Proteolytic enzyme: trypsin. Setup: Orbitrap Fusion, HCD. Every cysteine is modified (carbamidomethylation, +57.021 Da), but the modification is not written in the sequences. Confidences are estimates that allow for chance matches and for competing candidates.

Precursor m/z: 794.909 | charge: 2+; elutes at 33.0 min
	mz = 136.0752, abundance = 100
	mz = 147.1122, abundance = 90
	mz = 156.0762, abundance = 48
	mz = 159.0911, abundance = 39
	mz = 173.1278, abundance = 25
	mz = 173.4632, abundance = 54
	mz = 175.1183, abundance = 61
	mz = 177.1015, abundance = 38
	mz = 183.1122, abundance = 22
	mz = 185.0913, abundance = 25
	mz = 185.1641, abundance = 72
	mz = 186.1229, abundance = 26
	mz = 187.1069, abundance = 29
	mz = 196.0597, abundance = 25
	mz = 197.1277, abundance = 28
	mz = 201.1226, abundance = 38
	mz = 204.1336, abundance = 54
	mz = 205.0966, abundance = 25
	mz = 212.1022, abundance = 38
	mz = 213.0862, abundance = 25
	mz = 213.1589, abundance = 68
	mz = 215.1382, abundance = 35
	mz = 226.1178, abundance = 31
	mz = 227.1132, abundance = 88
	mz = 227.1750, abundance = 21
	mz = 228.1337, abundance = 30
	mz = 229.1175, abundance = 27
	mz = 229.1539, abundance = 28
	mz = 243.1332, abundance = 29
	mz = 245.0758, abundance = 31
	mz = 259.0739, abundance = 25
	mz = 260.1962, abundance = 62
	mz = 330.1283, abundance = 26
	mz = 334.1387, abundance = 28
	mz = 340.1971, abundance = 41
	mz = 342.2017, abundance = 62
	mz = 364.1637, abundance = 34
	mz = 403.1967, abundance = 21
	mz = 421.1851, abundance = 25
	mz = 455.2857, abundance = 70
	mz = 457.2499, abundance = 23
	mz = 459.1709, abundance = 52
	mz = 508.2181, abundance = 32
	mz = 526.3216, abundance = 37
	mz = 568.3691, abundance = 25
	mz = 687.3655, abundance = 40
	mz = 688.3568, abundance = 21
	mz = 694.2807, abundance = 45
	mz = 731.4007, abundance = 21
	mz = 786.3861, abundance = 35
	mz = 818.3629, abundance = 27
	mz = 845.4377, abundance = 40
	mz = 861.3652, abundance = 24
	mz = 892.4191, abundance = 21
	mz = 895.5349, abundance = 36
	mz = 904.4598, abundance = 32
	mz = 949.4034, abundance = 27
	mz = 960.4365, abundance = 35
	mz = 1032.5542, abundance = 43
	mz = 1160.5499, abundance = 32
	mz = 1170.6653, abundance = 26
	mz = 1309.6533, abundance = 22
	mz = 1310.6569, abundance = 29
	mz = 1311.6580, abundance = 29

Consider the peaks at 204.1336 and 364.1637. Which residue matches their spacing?
The gap is 160.0301, which matches cysteine (C) with carbamidomethylation, residue mass 160.0306.

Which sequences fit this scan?
RNEILAVVGESGCGK (99%)

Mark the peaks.
y1 147.1122
y2-H2O 186.1229
y2-NH3 187.1069
y2 204.1336
y3 364.1637
y4 421.1851
y5 508.2181
y7 694.2807
prec-NH3(2+) 786.3861
y9 892.4191
b8 895.5349